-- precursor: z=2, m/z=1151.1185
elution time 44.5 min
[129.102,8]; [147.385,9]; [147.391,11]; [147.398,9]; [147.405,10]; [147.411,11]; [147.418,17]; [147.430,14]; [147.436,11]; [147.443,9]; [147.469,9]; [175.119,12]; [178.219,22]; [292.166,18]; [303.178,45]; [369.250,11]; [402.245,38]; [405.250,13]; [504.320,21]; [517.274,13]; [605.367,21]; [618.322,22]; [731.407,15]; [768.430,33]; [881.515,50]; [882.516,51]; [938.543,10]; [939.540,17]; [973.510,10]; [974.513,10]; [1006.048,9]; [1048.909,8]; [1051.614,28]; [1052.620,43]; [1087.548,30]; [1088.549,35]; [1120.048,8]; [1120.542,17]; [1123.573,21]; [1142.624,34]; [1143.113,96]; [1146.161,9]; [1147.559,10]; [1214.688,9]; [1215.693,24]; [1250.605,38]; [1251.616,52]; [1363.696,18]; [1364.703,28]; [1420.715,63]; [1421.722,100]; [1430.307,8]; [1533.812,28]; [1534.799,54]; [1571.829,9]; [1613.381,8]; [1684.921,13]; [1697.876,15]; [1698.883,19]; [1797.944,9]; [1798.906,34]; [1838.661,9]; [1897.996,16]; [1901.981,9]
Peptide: YKIVTYLGLYNNQITDVGAR
Confidence: very high
Modifications: none
Molecular formula: C105H165N27O31
Precursor error: +2.6 ppm
Cleavages seen: 16 of 19
Ion assignments:
1421.72 → y(13) M+1
1420.72 → y(13)
1251.62 → y(11) M+1
882.52 → b(7) M+1
881.52 → b(7)
303.18 → y(3)
402.25 → y(4)
1250.61 → y(11)
1088.55 → y(10) M+1
768.43 → b(6)
1087.55 → y(10)
1533.81 → y(14)
1364.70 → y(12) M+1
1051.61 → b(9)
618.32 → y(6)
605.37 → b(5)
504.32 → b(4)
292.17 → b(2)
1363.70 → y(12)
731.41 → y(7)
517.27 → y(5)
405.25 → b(3)
175.12 → y(1)
974.51 → y(9) M+1
938.54 → b(8)
973.51 → y(9)
1214.69 → b(10)

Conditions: Sample details: run type: standard. The technique used to fragment the peptides was HCD. The sample consists of synthetic peptides.